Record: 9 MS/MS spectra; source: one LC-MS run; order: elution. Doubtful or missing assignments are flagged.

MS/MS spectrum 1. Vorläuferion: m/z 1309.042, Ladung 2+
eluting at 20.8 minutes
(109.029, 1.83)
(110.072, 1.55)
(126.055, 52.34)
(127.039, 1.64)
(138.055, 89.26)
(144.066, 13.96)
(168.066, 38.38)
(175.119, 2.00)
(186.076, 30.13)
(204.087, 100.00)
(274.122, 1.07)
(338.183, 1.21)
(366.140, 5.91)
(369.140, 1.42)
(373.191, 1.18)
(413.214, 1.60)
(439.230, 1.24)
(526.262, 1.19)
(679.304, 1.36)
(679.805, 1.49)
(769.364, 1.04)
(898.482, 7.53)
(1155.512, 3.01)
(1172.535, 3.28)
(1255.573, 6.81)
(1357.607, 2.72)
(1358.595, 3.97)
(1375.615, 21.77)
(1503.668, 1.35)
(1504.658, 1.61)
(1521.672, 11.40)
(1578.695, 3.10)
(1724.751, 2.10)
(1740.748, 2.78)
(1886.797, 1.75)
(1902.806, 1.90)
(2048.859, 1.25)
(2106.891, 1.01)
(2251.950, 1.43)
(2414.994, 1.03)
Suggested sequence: QEQFN[Glycan:HexNAc4Hex3Fuc1]STYR - 90%
Peak assignments: 204.087 -> HexNAc oxonium; 138.055 -> HexNAc fragment oxonium; 168.066 -> HexNAc-2H2O oxonium; 186.076 -> HexNAc-H2O oxonium; 1375.615 -> Y1; 144.066 -> HexNAc fragment oxonium; 1521.672 -> Y1+Fuc; 366.140 -> HexHexNAc oxonium; 1172.535 -> Y0; 1578.695 -> Y2; 1740.748 -> Y3; 1724.751 -> Y2+Fuc; 175.119 -> y1; 1902.806 -> Y4; 369.140 -> b3-17; 439.230 -> y3; 338.183 -> y2; 526.262 -> y4; 769.364 -> y6-18

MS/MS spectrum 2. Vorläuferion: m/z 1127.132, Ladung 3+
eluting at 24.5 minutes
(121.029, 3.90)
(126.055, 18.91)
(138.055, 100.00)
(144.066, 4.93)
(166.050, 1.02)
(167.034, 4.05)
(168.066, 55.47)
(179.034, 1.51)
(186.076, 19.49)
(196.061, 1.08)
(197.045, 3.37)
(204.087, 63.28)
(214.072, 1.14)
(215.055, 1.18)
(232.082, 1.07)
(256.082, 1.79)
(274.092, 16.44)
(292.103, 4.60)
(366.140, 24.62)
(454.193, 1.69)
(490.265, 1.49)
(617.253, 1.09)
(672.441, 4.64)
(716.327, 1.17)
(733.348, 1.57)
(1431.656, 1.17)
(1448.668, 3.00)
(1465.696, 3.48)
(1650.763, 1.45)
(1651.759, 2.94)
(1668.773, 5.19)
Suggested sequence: no confident match

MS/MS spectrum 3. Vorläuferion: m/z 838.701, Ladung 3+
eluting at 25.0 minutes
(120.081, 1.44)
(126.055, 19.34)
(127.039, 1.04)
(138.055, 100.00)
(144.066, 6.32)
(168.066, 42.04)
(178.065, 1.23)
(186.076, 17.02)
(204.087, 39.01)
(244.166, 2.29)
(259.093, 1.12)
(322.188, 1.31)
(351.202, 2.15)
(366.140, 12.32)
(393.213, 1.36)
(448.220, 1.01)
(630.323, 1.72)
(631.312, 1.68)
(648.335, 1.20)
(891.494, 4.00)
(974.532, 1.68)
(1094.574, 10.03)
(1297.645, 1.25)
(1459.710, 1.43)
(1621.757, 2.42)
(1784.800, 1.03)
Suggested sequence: YAN[Glycan:HexNAc4Hex5]VSLPK - 90%
Peak assignments: 138.055 -> HexNAc fragment oxonium; 168.066 -> HexNAc-2H2O oxonium; 204.087 -> HexNAc oxonium; 186.076 -> HexNAc-H2O oxonium; 366.140 -> HexHexNAc oxonium; 1094.574 -> Y1; 144.066 -> HexNAc fragment oxonium; 891.494 -> Y0; 1621.757 -> Y4; 244.166 -> y2; 630.323 -> b6-18; 631.312 -> b6-17; 1459.710 -> Y3; 1297.645 -> Y2; 648.335 -> b6; 448.220 -> b4

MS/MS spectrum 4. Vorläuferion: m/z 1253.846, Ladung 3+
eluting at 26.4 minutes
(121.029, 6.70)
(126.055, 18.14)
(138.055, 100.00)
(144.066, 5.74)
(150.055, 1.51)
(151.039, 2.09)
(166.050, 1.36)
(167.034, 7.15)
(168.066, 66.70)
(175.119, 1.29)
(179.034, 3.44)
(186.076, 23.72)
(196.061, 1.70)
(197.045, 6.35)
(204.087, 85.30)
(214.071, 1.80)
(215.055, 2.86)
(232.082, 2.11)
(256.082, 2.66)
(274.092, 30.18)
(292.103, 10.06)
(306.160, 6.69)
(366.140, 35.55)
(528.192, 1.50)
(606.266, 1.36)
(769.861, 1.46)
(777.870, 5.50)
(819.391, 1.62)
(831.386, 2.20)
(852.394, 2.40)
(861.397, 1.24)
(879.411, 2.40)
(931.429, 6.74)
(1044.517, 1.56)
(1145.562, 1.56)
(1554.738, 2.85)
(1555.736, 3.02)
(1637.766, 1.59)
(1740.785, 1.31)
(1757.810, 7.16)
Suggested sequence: N[Glycan:HexNAc4Hex5NeuAc2]GTHTLPVEQGDMR - 90%
Peak assignments: 138.055 -> HexNAc fragment oxonium; 204.087 -> HexNAc oxonium; 168.066 -> HexNAc-2H2O oxonium; 366.140 -> HexHexNAc oxonium; 274.092 -> NeuAc-H2O oxonium; 186.076 -> HexNAc-H2O oxonium; 292.103 -> NeuAc oxonium; 1757.810 -> Y1; 931.429 -> y8; 306.160 -> y2; 144.066 -> HexNAc fragment oxonium; 777.870 -> Y0^2; 1555.736 -> Y0 M+1; 1554.738 -> Y0; 879.411 -> Y1^2; 1044.517 -> y9; 1145.562 -> y10; 528.192 -> Hex2HexNAc oxonium; 606.266 -> y5; 175.119 -> y1

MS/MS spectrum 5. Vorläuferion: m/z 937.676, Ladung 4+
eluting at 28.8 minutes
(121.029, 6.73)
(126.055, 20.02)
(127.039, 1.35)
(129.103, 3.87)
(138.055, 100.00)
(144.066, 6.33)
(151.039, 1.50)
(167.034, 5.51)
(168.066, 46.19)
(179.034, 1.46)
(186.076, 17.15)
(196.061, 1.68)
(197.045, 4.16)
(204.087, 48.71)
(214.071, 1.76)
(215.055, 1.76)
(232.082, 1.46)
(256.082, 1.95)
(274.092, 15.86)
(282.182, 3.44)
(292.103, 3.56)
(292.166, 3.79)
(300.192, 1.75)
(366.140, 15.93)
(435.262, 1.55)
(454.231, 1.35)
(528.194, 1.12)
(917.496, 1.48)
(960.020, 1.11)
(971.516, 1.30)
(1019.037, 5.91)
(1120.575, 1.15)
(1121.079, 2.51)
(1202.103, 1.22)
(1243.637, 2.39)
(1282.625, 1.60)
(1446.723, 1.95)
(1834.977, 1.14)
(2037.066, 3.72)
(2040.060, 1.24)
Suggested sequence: unidentified

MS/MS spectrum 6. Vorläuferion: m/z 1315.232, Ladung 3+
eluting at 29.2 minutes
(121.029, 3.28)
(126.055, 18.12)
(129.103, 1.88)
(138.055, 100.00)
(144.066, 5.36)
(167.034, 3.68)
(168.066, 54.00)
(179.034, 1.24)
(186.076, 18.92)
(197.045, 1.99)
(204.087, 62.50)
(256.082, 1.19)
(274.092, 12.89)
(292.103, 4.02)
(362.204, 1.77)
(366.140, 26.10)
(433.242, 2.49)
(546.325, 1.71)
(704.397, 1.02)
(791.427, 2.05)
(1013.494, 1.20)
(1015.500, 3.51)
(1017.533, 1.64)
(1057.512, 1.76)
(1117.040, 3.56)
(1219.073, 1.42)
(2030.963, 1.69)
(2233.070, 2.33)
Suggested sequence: VKDFN[Glycan:HexNAc4Hex5NeuAc1]C[Carbamidomethyl]TTSSVSSALANTK - 90%
Peak assignments: 138.055 -> HexNAc fragment oxonium; 204.087 -> HexNAc oxonium; 168.066 -> HexNAc-2H2O oxonium; 366.140 -> HexHexNAc oxonium; 186.076 -> HexNAc-H2O oxonium; 274.092 -> NeuAc-H2O oxonium; 144.066 -> HexNAc fragment oxonium; 292.103 -> NeuAc oxonium; 1117.040 -> Y1^2; 1015.500 -> Y0^2; 433.242 -> y4; 2233.070 -> Y1; 791.427 -> y8; 129.103 -> y1-18; 362.204 -> y3; 546.325 -> y5; 704.397 -> y7

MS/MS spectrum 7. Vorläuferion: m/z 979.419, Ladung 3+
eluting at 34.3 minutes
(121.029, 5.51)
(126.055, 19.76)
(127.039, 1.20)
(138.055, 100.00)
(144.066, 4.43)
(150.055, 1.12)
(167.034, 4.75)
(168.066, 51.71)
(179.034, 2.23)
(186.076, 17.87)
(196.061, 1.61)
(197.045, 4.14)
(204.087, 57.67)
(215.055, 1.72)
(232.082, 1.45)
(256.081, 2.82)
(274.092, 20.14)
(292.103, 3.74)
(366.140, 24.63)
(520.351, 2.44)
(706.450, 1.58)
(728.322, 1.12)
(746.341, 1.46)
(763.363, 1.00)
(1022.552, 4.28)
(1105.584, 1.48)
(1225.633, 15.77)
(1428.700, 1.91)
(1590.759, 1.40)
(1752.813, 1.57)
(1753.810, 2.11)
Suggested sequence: SN[Glycan:HexNAc4Hex5NeuAc1]DSVFLIK - 90%
Peak assignments: 138.055 -> HexNAc fragment oxonium; 204.087 -> HexNAc oxonium; 168.066 -> HexNAc-2H2O oxonium; 366.140 -> HexHexNAc oxonium; 274.092 -> NeuAc-H2O oxonium; 186.076 -> HexNAc-H2O oxonium; 1225.633 -> Y1; 144.066 -> HexNAc fragment oxonium; 1022.552 -> Y0; 292.103 -> NeuAc oxonium; 520.351 -> y4; 1753.810 -> Y4 M+1; 1428.700 -> Y2; 706.450 -> y6; 1752.813 -> Y4; 746.341 -> b7-17; 1590.759 -> Y3; 763.363 -> b7

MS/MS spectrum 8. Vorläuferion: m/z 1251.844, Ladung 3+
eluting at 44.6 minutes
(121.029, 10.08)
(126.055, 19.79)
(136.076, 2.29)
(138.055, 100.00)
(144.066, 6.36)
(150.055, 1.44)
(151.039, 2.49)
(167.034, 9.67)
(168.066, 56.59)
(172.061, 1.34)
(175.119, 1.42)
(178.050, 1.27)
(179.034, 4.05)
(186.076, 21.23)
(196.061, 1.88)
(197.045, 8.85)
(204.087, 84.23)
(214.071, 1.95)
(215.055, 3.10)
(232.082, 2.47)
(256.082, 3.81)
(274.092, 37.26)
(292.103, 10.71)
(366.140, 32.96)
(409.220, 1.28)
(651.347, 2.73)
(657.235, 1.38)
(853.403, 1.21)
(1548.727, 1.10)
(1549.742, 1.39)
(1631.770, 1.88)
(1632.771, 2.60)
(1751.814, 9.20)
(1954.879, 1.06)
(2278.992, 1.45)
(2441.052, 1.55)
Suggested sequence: AAYYN[Glycan:HexNAc4Hex5NeuAc2]LSDEISFR - 90%
Peak assignments: 138.055 -> HexNAc fragment oxonium; 204.087 -> HexNAc oxonium; 168.066 -> HexNAc-2H2O oxonium; 274.092 -> NeuAc-H2O oxonium; 366.140 -> HexHexNAc oxonium; 186.076 -> HexNAc-H2O oxonium; 292.103 -> NeuAc oxonium; 1751.814 -> Y1; 144.066 -> HexNAc fragment oxonium; 651.347 -> y5; 136.076 -> imm. Y; 2441.052 -> Y5; 2278.992 -> Y4; 175.119 -> y1; 1549.742 -> Y0 M+1; 657.235 -> HexHexNAcNeuAc oxonium; 409.220 -> y3; 853.403 -> y7; 1548.727 -> Y0; 1954.879 -> Y2

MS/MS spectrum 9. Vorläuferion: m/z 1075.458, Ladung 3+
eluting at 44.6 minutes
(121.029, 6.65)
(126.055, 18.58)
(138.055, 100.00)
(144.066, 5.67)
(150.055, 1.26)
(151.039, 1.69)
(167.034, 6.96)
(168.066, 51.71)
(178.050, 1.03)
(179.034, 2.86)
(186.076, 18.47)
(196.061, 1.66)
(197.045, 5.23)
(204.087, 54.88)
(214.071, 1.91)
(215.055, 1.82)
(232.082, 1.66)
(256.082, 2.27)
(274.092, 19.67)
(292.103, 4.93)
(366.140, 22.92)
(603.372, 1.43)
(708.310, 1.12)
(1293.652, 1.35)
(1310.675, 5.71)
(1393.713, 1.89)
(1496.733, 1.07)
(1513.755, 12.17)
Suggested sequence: unidentified

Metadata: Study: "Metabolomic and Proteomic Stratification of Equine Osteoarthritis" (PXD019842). organism=Equus caballus. Sample details: material: synovial fluid; extract: native (no depletion). Proteins were digested with trypsin. Acquisition instrument: Q Exactive.